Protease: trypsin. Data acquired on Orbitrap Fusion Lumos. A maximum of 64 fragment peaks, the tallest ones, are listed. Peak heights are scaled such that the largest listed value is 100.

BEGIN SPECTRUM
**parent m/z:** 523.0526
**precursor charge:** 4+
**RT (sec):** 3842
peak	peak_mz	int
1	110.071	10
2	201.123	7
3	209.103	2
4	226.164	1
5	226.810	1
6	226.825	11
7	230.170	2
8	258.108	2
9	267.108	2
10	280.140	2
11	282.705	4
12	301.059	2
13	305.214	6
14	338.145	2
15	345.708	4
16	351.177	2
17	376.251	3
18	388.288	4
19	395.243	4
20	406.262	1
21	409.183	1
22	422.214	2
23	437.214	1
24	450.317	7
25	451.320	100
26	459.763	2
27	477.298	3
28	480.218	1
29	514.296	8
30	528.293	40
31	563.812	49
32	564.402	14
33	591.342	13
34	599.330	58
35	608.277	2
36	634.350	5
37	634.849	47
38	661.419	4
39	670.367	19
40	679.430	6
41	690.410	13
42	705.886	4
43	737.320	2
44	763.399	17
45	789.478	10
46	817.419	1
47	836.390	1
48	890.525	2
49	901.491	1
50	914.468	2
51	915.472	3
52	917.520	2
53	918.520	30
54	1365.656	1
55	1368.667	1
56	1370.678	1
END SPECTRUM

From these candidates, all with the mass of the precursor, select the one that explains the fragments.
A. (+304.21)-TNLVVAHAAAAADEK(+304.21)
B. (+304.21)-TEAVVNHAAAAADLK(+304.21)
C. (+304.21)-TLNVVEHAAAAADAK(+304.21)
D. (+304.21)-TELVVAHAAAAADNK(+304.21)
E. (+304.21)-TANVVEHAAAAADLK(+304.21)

E, which is (+304.21)-TANVVEHAAAAADLK(+304.21).

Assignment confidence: 0.99
Identified fragments: immonium H = 110.07, HA internal = 209.10, y1++ = 226.16, AAD internal = 258.11, EH internal = 267.11, HAA internal = 280.14, y2++ = 282.71, intact tag = 305.21, EHA internal = 338.15, HAAA internal = 351.18, b1 = 406.26, EHAA internal = 409.18, VEHA internal = 437.21, y1 = 451.32, b2 = 477.30, b7++ = 528.29, b8++ = 563.81, y2 = 564.40, b3 = 591.34, b9++ = 599.33, b10++ = 634.85, y3-H2O = 661.42, b11++ = 670.37, y3 = 679.43, b4 = 690.41, b12++ = 705.89, b13++ = 763.40, b5 = 789.48, a6 = 890.53, b6-NH3 = 901.49, b6 = 918.52